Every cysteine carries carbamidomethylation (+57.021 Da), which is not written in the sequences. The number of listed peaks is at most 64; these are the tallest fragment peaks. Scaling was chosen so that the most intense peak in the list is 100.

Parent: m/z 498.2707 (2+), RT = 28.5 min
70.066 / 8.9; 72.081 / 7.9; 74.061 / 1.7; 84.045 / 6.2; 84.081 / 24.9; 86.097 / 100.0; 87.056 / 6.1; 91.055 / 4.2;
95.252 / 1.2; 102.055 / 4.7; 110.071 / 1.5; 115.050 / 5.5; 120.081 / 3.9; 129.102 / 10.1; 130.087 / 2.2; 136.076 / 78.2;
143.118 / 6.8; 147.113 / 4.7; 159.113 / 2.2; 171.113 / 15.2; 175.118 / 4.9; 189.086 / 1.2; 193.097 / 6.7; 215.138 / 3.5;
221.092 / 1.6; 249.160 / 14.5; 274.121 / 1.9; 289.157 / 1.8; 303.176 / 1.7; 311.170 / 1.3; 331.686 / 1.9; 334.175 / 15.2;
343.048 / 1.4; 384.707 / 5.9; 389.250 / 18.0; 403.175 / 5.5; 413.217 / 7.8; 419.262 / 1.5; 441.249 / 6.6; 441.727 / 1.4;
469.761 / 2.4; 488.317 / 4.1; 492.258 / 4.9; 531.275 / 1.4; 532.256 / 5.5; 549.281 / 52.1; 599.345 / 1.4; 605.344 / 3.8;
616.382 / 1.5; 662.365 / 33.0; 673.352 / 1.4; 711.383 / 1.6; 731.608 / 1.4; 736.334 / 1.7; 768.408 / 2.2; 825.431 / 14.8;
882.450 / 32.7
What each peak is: y1 at 147.113, y2 at 389.250, y3 at 549.281, y4 at 662.365, y4^2+ at 331.686, y5 at 825.431, y5^2+ at 413.217, y6 at 882.450, y6^2+ at 441.727, b2 at 171.113, b3 at 334.175, y1-18 at 129.102, y1-17 at 130.087, y3-17 at 532.256, a2 at 143.118, internal GY-28 at 193.097, internal GY at 221.092, internal IC at 274.121, internal CK(gg) at 403.175, imm(K-17) at 84.081, imm(L/I) at 86.097, imm(Y) at 136.076
Possible sequences:
1. LGYICK(gg)K (confident)
Chemical formula: C44H74N12O12S
Precursor mass error: -0.1 ppm
Source protein: Macrophage mannose receptor 1 (Mrc1, Q61830)
Neutral mass: 994.527 Da

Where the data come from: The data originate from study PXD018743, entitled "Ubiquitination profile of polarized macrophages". Source organism: Mus musculus. Urea lysis, DTT reduction, iodoacetamide alkylation, trypsin digestion, C18 desalting, K-ε-GG antibody enrichment (PTMScan); nanoLC on 30 cm C18 column, Q Exactive Plus data-dependent top 10, positive mode. The protease here was trypsin. Acquired with HCD fragmentation.